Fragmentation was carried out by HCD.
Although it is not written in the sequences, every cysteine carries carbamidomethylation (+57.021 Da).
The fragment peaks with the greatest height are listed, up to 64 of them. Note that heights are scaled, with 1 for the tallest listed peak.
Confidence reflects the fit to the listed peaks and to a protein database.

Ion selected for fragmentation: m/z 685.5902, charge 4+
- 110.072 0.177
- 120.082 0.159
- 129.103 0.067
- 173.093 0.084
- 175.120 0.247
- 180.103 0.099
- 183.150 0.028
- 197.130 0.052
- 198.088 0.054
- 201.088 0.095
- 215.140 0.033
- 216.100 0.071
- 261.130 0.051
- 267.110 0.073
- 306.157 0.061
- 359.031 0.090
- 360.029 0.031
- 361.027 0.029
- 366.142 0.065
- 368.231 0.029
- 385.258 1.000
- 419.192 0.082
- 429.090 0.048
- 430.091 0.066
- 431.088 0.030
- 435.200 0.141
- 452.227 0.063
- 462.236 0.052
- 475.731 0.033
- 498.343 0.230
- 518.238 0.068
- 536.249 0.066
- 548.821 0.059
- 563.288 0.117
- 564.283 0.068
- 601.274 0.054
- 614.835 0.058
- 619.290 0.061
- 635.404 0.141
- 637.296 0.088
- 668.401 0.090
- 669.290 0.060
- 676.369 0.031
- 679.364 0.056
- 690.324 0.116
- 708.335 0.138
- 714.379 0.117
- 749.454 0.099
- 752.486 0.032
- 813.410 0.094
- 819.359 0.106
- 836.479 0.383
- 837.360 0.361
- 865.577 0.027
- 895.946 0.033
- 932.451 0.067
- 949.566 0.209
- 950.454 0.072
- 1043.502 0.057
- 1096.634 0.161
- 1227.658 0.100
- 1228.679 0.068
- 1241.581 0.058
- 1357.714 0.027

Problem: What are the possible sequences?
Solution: PAHETTAELM(ox)NTAEMFLSNHIPLR (0.98)

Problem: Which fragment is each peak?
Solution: 175.120 y1, 385.258 y3, 498.343 y4, 635.404 y5, 749.454 y6, 836.479 y7, 949.566 y8, 1096.634 y9, 548.821 y9++, 1227.658 y10, 714.379 y12++, 306.157 b3, 435.200 b4, 536.249 b5, 637.296 b6, 708.335 b7, 419.192 b8++, 950.454 b9, 475.731 b9++, 368.231 y3-NH3, 813.410 y14-NH3++, 1043.502 y18-NH3++, 518.238 b5-H2O, 619.290 b6-H2O, 690.324 b7-H2O, 819.359 b8-H2O, 932.451 b9-H2O, 173.093 internal TA, 198.088 internal NT-H2O, 201.088 internal AE, 216.100 internal NT, 261.130 internal LM(ox), 267.110 internal HE, 452.227 internal LSNH, 462.236 internal FLSN, 110.072 imm(H), 120.082 imm(F)

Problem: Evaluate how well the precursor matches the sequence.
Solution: Since the calculated m/z is 685.5862, the error works out to +5.9 ppm.

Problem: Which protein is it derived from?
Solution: UDP-glucose:glycoprotein glucosyltransferase 1 (UGGT1, Q9NYU2), residues 505 to 528.

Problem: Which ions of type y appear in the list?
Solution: y1, y3, y4, y5, y6, y7, y8, y9, y10 and y12.